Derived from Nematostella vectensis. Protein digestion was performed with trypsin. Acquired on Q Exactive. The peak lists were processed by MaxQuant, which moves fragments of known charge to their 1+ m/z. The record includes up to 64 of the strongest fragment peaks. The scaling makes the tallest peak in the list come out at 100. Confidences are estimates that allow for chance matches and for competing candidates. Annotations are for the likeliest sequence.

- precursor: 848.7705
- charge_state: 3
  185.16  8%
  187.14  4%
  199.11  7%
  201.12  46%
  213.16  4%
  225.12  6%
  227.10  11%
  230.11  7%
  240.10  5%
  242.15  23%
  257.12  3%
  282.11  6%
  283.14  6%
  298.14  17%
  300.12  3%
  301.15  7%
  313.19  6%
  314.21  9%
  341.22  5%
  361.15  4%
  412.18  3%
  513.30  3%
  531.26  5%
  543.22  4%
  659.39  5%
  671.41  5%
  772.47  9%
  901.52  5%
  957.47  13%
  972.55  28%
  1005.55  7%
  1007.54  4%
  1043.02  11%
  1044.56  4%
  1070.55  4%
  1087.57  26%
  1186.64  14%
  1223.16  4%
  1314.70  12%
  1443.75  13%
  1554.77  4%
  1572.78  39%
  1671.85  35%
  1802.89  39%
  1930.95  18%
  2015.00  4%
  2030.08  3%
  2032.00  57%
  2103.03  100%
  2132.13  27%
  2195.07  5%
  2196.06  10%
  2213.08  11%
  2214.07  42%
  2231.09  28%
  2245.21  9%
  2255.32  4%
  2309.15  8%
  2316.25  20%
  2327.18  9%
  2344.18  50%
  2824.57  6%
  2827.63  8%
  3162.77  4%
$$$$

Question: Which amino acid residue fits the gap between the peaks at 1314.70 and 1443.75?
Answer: The gap comes to 129.05. The residue that fits is glutamate (E), residue mass 129.04.

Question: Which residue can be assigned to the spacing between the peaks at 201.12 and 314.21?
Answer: A gap of 113.09 fits leucine or isoleucine (L/I), residue mass 113.08.

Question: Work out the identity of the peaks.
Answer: 772.47 y6; 901.52 y7; 972.55 y8; 1087.57 y9; 1186.64 y10; 1314.70 y11; 1443.75 y12; 1671.85 y14; 1802.89 y15; 1930.95 y16; 2032.00 y17; 2103.03 y18; 2231.09 y19; 2344.18 y20; 201.12 b2; 314.21 b3; 513.30 b5; 1070.55 y9-NH3; 957.47 y16-NH3++; 1043.02 y18-H2O++; 2213.08 y19-H2O; 2214.07 y19-NH3; 185.16 int(VL-CO); 213.16 int(VL); 230.11 int(TQ); 242.15 int(LQ); 283.14 int(QAT-H2O); 301.15 int(QAT); 313.19 int(LQA); 341.22 int(VLQ); 361.15 int(TQM)

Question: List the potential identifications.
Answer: TVLQATQMVEEQVDAELNRLEK - 99%

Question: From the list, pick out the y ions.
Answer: y6, y7, y8, y9, y10, y11, y12, y14, y15, y16, y17, y18, y19 and y20.

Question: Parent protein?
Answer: Phosducin domain-containing protein (NEMVEDRAFT_v1g115443, A7SEK3), residues 8 to 29.